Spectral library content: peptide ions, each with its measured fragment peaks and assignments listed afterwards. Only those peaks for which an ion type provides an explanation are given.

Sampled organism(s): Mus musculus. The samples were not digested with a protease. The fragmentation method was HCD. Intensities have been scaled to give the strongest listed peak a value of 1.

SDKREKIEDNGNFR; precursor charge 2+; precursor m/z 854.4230
(175.119,0.032) y1;(500.272,0.018) internal-EKIE;(607.296,0.183) y5;(689.349,0.027) y11(2+);(722.323,0.031) y6
(744.884,0.059) y12-NH3(2+);(753.396,1.000) y12(2+);(845.421,0.061) precursor-H2O(2+);(845.915,0.106) precursor-NH3(2+);(1101.556,0.061) b9
(1221.591,0.018) y10
Estimated confidence: 99%

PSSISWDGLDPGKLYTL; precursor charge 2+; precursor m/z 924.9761
(136.076,0.221) immonium Y;(157.098,0.162) a2;(159.092,0.106) immonium W;(167.082,0.149) b2-H2O;(173.129,0.073) internal-SI-CO
(185.093,0.308) b2;(186.124,0.105) internal-GK;(201.124,0.074) internal-SI;(215.140,0.069) y2-H2O;(233.150,0.337) y2
(237.124,0.106) internal-YT-CO;(249.160,0.066) internal-LY-CO;(254.114,0.695) b3-H2O;(265.119,0.210) internal-YT;(272.125,0.459) b3
(274.119,0.057) internal-SW;(277.155,0.067) internal-LY;(283.177,0.607) internal-PGK;(357.214,0.333) a4;(367.198,0.308) b4-H2O
(378.203,0.101) y3-H2O;(385.209,0.203) b4;(389.147,0.060) internal-SWD;(396.261,0.318) internal-PGKL;(398.204,0.095) internal-DPGK
(454.231,0.142) b5-H2O;(472.241,0.160) b5;(559.325,0.357) internal-PGKLY;(630.326,0.053) a6;(637.393,0.053) y5
(640.310,0.120) b6-H2O;(658.321,0.067) b6;(660.373,0.300) internal-PGKLYT;(727.371,0.060) b14(2+);(773.348,0.231) b7
(773.457,0.139) y7-H2O;(791.468,1.000) y7;(906.494,0.086) y8;(1040.470,0.070) b10-H2O;(1058.481,0.462) b10
(1076.601,0.114) y10;(1191.628,0.093) y11;(1377.708,0.059) y12;(1464.741,0.096) y13
Estimated confidence: 99%